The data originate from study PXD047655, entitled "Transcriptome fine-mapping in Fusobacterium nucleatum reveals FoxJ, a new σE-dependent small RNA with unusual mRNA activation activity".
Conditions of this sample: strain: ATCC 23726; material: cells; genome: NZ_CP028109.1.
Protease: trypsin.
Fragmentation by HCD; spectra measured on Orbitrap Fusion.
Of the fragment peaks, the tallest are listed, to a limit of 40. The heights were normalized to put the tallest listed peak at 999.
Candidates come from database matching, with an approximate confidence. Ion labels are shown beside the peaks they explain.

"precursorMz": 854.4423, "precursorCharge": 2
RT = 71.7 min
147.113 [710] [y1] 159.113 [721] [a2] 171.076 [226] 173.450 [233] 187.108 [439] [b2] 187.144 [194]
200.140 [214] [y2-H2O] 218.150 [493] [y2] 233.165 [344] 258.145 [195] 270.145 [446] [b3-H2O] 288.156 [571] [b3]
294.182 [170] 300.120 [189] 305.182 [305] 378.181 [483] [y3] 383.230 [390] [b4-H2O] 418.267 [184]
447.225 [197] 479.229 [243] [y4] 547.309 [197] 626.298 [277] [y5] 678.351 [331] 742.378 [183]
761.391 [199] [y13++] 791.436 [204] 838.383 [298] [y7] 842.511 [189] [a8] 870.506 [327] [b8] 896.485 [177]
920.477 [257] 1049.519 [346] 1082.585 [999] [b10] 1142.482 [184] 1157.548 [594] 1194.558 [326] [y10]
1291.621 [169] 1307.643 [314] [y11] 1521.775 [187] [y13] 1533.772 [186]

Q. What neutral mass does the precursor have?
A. It is 1706.870 Da, since (m/z − 1.00728) × 2 gives that value.

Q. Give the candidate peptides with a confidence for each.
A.
  SVTIIAREPDFTC(cam)AK [firm, 99%]
Looks chimeric with: TSETNQEEIMELSAK (2+, m/z 855.40): y3 305.182, y4 418.267, y5 547.309, y6 678.351, y7 791.436, y8 920.477, y9 1049.519, y11 1291.621